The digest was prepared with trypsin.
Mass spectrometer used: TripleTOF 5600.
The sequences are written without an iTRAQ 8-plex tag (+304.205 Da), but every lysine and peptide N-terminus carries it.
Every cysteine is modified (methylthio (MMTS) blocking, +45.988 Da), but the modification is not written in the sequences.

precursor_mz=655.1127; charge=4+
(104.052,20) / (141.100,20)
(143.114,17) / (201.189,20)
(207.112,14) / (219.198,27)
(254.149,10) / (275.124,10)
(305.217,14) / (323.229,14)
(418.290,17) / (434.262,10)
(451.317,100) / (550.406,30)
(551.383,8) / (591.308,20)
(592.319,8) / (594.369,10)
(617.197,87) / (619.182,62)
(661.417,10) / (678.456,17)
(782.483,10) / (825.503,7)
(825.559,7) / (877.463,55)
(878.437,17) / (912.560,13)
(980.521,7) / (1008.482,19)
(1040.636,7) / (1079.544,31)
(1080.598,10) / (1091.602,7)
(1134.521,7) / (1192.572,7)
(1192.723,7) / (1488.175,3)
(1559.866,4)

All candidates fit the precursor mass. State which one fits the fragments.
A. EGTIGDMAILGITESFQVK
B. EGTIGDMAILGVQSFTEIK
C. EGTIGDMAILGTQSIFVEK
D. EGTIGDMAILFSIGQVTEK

(A)

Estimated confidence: very high
Peaks accounted for:
- 104.052: imm(M)
- 305.217: whole tag
- 434.262: b1
- 451.317: y1
- 592.319: b3
- 661.417: y3-NH3
- 678.456: y3
- 825.503: y4
- 877.463: b6
- 912.560: y5
- 1008.482: b7
- 1079.544: b8